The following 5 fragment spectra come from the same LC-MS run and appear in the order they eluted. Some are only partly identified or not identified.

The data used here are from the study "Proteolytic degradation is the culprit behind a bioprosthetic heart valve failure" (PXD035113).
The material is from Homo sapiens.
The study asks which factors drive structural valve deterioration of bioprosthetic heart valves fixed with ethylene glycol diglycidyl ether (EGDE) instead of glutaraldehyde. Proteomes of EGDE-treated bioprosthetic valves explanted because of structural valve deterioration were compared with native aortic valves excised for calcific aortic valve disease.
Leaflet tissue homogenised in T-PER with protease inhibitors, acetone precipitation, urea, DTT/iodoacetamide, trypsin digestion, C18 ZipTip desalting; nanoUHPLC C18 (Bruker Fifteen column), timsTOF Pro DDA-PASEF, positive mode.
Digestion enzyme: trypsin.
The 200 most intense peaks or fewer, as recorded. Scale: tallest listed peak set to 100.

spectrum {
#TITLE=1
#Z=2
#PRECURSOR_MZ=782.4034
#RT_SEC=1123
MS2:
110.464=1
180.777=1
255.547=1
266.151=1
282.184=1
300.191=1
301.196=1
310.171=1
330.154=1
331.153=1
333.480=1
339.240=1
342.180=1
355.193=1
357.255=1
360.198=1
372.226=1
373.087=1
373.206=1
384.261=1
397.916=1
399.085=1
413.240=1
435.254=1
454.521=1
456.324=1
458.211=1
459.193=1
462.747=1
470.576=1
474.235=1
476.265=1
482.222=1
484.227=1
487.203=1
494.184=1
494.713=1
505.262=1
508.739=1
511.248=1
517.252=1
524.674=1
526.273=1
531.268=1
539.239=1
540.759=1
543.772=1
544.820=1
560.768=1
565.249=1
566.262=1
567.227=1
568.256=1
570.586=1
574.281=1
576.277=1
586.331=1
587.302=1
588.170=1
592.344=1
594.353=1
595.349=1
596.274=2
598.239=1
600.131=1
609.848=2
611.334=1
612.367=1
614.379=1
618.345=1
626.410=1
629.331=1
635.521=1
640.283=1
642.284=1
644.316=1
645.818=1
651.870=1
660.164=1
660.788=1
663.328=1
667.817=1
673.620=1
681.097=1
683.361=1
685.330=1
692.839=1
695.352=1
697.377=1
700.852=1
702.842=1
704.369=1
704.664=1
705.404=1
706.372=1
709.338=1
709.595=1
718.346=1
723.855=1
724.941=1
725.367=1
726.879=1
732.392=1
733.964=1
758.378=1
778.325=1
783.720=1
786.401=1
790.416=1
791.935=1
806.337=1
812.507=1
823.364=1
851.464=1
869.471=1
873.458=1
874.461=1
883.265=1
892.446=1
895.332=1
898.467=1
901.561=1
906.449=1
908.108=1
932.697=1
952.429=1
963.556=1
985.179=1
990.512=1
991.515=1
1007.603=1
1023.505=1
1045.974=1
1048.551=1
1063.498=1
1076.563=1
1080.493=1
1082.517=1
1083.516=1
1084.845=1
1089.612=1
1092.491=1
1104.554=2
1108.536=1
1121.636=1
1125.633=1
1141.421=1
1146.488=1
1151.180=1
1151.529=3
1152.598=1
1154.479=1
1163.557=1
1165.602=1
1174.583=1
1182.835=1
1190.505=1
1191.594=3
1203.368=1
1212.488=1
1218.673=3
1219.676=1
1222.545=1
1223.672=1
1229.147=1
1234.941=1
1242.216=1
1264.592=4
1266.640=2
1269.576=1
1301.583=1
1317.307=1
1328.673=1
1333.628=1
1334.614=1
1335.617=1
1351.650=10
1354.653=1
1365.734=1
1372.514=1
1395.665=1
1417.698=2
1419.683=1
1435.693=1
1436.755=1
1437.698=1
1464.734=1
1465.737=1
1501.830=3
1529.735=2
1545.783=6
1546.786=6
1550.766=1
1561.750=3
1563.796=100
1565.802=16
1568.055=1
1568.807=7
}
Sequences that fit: unknown

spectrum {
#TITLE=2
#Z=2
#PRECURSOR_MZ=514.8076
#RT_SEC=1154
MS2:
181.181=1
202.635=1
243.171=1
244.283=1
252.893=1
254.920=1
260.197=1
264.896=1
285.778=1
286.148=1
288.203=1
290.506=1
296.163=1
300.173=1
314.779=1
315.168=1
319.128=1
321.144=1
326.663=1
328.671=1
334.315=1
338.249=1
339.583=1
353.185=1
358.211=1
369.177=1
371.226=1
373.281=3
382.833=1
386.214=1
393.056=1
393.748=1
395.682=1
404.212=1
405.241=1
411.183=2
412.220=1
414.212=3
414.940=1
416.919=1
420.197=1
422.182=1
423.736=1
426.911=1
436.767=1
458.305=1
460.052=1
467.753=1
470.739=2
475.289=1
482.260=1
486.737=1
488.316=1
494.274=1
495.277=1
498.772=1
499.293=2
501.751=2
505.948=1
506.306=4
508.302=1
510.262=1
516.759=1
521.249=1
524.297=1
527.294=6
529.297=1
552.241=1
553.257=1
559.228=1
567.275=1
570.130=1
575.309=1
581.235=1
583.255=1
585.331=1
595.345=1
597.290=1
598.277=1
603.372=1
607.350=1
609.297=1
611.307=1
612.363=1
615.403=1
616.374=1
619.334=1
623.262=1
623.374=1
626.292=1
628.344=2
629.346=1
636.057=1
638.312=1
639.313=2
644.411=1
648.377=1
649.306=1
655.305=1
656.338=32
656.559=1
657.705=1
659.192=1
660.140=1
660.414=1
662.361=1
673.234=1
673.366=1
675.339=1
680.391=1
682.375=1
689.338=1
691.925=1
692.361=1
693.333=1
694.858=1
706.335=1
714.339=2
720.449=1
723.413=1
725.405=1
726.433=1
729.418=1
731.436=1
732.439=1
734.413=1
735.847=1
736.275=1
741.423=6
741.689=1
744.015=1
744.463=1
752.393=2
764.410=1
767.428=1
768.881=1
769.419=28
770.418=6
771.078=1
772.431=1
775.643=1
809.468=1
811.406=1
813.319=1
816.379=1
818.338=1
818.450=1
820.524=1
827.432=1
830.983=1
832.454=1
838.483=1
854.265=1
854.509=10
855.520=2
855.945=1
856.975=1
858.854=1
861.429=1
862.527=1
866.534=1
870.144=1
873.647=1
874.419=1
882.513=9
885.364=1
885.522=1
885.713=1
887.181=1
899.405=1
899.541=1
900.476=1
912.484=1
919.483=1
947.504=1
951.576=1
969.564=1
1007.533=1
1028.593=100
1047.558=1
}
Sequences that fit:
  RQ[Deamidated]GALELIK 90%
Modified residues: deamidation on Q2
Peak identities:
260.20  y2+
373.28  y3+
615.40  y5+
286.15  b2+
414.21  b4+
527.29  b5+
656.34  b6+
328.67  b6++
769.42  b7+
882.51  b8+
243.17  y2-NH3+
726.43  y7-NH3+
854.51  y8-H2O+
510.26  b5-NH3+
639.31  b6-NH3+
752.39  b7-NH3+
386.21  a4+
628.34  a6+
741.42  a7+
629.35  a6+ iso1
770.42  b7+ iso1
855.52  y8-H2O+ iso1

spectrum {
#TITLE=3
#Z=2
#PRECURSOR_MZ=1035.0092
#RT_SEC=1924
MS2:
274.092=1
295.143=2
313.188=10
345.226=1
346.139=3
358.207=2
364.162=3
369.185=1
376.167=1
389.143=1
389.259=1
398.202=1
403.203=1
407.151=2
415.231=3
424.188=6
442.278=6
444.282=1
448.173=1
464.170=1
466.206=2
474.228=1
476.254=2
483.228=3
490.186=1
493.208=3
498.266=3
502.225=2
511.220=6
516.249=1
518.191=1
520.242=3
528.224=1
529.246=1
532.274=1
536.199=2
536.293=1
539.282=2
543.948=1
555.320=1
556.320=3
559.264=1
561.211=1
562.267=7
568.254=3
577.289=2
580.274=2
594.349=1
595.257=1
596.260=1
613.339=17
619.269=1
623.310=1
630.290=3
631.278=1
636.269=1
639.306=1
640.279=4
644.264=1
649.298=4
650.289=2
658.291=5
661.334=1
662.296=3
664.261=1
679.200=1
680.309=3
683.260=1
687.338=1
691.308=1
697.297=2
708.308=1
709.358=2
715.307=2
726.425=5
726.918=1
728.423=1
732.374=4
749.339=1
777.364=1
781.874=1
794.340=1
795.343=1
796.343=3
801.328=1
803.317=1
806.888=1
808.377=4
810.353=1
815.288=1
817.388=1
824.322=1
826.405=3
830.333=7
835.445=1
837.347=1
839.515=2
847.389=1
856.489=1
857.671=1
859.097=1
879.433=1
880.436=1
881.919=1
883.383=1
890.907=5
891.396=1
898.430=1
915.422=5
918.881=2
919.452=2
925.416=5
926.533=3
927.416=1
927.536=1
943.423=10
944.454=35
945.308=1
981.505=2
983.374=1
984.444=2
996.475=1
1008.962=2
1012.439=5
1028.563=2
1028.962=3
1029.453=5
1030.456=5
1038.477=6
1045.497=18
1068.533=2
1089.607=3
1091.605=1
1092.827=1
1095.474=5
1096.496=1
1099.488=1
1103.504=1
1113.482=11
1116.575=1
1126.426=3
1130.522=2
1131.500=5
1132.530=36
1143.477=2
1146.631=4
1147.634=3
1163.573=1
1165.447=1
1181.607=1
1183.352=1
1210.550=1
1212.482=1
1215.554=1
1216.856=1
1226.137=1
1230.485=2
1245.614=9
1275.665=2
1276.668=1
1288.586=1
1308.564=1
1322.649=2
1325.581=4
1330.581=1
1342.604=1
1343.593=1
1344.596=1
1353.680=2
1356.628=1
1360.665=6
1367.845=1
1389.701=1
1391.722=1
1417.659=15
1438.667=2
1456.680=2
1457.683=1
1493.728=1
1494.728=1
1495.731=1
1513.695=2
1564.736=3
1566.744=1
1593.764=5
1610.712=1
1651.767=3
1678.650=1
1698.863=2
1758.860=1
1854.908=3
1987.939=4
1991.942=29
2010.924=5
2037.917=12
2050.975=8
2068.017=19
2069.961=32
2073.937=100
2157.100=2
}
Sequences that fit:
  NVVYTCNEGYSLIGNPVAR 90%
Modified residues: none
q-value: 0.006
Peak identities:
345.23  y3+
442.28  y4+
556.32  y5+
613.34  y6+
726.43  y7+
839.52  y8+
926.53  y9+
1089.61  y10+
1146.63  y11+
1275.67  y12+
1389.70  y13+
1593.76  y15+
313.19  b3+
476.25  b4+
577.29  b5+
680.31  b6+
794.34  b7+
1143.48  b10+
1343.59  b12+
1456.68  b13+
1513.70  b14+
536.29  y10-H2O++
919.45  y17-H2O++
662.30  b6-H2O+
1212.48  b11-H2O+
1325.58  b12-H2O+
1438.67  b13-H2O+
1610.71  b15-NH3+
795.34  b7+ iso1
927.54  y9+ iso1
1147.63  y11+ iso1
1276.67  y12+ iso1
1344.60  b12+ iso1
1457.68  b13+ iso1

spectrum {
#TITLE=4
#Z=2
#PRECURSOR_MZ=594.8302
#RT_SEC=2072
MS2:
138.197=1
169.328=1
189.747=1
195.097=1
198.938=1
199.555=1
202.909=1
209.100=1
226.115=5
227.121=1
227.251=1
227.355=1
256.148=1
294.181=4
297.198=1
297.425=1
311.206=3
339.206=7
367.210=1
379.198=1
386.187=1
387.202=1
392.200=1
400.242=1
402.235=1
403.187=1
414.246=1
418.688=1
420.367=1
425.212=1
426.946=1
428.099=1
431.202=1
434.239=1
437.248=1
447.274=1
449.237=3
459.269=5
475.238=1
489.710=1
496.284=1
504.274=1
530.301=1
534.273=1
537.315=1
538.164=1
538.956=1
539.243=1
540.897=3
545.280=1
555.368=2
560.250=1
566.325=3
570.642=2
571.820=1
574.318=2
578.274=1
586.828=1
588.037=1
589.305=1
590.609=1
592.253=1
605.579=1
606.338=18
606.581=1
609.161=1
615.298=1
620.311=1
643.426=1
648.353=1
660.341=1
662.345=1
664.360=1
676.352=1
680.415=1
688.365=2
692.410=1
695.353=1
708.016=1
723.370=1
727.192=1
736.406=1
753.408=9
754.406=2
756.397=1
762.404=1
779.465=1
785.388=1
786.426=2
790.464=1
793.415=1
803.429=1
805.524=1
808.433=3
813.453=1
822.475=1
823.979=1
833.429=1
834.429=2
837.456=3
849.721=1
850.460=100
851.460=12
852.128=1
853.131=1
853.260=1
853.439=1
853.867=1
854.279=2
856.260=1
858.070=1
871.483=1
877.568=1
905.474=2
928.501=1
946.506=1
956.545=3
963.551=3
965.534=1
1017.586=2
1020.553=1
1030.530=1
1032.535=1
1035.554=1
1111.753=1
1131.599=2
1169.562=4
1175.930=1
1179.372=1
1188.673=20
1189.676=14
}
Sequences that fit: not identified

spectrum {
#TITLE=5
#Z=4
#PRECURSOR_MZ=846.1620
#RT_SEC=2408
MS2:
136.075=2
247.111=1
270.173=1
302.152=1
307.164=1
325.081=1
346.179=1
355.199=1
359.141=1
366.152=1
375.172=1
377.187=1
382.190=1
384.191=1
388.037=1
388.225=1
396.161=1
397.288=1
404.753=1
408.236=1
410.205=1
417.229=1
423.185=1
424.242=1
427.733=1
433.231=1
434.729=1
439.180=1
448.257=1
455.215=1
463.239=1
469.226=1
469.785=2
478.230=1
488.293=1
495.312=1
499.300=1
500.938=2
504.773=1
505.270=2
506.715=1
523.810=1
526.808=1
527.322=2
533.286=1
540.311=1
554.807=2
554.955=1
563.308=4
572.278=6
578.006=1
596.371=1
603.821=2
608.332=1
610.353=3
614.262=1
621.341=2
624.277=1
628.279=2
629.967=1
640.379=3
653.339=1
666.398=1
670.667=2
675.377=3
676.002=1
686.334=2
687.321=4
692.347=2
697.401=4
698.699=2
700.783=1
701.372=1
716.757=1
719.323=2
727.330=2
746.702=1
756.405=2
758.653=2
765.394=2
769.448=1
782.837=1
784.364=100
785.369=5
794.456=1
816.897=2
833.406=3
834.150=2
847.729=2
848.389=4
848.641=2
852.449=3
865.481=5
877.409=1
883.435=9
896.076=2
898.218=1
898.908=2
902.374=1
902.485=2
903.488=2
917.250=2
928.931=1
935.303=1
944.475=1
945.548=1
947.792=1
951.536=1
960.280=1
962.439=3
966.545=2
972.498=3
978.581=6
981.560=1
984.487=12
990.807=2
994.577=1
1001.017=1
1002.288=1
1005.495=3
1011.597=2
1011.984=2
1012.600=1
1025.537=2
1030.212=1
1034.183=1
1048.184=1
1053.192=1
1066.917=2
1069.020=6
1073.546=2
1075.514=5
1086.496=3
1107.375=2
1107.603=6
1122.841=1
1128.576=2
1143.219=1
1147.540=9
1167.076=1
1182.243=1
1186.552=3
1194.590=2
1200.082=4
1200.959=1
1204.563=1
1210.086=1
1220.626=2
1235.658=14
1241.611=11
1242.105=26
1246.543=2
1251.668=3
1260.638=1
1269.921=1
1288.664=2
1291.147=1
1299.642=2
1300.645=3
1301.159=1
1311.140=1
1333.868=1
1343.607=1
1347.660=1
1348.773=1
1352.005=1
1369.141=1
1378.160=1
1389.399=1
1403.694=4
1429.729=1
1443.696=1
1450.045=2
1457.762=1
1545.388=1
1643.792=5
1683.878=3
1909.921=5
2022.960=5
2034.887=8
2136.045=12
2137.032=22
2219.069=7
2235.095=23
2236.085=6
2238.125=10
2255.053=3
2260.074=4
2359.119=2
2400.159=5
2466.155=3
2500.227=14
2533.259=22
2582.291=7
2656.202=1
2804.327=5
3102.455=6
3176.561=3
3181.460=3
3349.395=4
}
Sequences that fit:
  KVPDGLPSALEQLYM[Oxidation]EHN[Ammonia-loss]NVYTVPDSYFR 35%
  KVPDGLPSALEQLYM[Oxidation]EHNN[Ammonia-loss]VYTVPDSYFR 35%
  anything else 30%
Peak identities (first sequence):
572.28  y4+
687.32  y5+
784.36  y6+
883.44  y7+
984.49  y8+
1147.54  y9+
624.28  y15+++
962.44  y24+++
610.35  b6+
794.46  b8+
865.48  b9+
978.58  b10+
1107.60  b11+
1235.66  b12+
1348.77  b13+
756.41  b14++
2136.05  b19+
2235.10  b20+
1299.64  b23++
1343.61  y11-NH3+
424.24  b9-H2O++
1241.61  b22-NH3++
1291.15  b23-NH3++
355.20  int GLPS
478.23  int NVYT
136.08  imm Y
785.37  y6+ iso1
1242.11  b22-NH3++ iso1
2137.03  b19+ iso1
2236.09  b20+ iso1